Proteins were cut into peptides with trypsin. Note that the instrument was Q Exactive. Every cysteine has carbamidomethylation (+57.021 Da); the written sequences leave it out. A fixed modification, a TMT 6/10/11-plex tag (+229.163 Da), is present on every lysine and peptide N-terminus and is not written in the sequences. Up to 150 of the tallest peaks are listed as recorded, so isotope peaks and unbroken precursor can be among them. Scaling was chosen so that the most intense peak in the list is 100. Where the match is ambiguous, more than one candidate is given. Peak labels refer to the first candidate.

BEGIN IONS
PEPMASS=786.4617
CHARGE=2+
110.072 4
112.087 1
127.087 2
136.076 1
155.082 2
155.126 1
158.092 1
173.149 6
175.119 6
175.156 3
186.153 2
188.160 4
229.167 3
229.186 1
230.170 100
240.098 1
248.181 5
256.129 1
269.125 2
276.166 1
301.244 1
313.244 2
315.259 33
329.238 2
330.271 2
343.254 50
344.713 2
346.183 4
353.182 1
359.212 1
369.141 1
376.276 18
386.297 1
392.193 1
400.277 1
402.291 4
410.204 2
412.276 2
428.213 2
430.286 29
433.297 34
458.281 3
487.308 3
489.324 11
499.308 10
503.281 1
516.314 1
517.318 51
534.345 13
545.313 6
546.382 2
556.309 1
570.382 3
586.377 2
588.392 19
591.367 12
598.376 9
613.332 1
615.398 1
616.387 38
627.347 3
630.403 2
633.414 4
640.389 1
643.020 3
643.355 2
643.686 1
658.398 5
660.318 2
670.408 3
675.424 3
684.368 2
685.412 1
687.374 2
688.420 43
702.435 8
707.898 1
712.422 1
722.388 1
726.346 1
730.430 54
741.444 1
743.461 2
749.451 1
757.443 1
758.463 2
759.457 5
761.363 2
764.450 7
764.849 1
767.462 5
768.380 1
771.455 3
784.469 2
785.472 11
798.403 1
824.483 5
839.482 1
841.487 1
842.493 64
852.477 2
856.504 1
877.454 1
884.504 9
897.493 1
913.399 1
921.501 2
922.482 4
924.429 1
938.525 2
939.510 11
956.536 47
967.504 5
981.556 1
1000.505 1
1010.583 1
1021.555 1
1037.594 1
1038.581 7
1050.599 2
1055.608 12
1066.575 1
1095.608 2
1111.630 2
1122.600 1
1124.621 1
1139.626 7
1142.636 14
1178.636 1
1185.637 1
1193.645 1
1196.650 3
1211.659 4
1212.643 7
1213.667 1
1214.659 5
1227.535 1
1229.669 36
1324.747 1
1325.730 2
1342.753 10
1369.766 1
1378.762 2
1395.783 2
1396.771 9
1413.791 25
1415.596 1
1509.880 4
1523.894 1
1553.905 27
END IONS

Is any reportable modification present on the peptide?
Nope.

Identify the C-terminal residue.
Lysine, symbol K.

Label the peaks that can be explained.
230.170 is intact tag | 842.493 is y7 | 730.430 is b5 | 517.318 is b3 | 343.254 is b1 | 956.536 is y8 | 688.420 is y5 | 616.387 is b4 | 1229.669 is y11 | 433.297 is y2 | 315.259 is a1 | 430.286 is b2 | 588.392 is a4 | 376.276 is y1 | 1142.636 is y10 | 534.345 is y3 | 1055.608 is y9 | 591.367 is y4 | 489.324 is a3 | 939.510 is y8-17 | 499.308 is b3-18 | 598.376 is b4-18 | 884.504 is b7 | 702.435 is a5 | 1139.626 is b10 | 1212.643 is y11-17 | 1038.581 is b9 | 767.462 is y6-18 | 824.483 is y7-18 | 402.291 is a2 | 1211.659 is y11-18 | 1196.650 is b11 | 670.408 is y5-18 | 1111.630 is a10 | 269.125 is int. NGP | 155.082 is int. GP | 938.525 is y8-18 | 127.087 is int. GP-28 | 410.204 is int. PPGTG | 412.276 is b2-18 | 1122.600 is b10-17 | 856.504 is a7 | 1124.621 is y10-18 | 256.129 is int. PGT | 353.182 is int. PPGT | 712.422 is b5-18 | 1021.555 is b9-17 | 1010.583 is a9 | 1178.636 is b11-18 | 1037.594 is y9-18 | 981.556 is b8

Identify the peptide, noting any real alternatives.
1. ISSVNGPPGTGK, 99%

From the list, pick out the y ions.
y1, y2, y3, y4, y5, y7, y8, y9, y10 and y11.

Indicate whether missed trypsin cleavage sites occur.
Zero.

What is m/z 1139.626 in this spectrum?
That's b10 at m/z 1139.626, in other words the first 10 residues (ISSVNGPPGT), charge 1+.

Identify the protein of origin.
ATPase (GAY51_03070, A0A6A9GT11), residues 297 to 308 (other genes whose proteins hold it: 12).